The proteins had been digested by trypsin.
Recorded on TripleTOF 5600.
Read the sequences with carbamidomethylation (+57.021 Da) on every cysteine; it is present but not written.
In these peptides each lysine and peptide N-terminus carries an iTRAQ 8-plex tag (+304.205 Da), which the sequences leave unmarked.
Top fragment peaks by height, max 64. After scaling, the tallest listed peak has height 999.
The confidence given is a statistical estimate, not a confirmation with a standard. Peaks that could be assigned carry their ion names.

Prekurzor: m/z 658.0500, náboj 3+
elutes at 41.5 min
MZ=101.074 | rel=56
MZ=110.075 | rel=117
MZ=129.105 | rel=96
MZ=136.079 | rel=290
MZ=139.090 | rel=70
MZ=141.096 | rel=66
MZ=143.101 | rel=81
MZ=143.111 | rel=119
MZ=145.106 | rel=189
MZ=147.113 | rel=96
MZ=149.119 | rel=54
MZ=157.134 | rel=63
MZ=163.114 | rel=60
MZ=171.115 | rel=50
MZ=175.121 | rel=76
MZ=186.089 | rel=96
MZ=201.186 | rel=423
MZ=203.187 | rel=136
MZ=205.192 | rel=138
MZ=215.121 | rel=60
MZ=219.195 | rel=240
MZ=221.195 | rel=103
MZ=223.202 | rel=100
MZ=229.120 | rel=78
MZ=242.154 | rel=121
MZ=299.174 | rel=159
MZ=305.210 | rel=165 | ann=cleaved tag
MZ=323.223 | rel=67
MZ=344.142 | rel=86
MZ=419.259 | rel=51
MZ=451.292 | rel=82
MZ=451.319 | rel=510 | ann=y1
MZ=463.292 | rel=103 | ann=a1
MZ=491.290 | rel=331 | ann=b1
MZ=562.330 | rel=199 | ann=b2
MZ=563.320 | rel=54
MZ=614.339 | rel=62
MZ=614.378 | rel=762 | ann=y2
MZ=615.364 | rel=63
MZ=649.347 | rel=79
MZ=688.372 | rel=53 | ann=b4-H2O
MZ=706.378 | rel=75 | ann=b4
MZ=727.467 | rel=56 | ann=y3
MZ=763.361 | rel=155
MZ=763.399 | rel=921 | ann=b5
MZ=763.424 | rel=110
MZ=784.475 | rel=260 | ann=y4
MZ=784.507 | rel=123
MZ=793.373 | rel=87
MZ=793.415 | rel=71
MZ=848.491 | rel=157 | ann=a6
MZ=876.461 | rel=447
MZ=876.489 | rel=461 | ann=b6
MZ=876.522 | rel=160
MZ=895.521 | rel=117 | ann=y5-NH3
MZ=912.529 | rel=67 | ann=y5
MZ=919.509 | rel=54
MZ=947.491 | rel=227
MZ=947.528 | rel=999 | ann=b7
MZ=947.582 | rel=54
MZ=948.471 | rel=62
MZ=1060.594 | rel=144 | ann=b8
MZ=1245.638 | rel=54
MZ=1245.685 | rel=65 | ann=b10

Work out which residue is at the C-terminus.
K, lysine.

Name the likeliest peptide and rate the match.
WASGGLALQGIYK (0.99)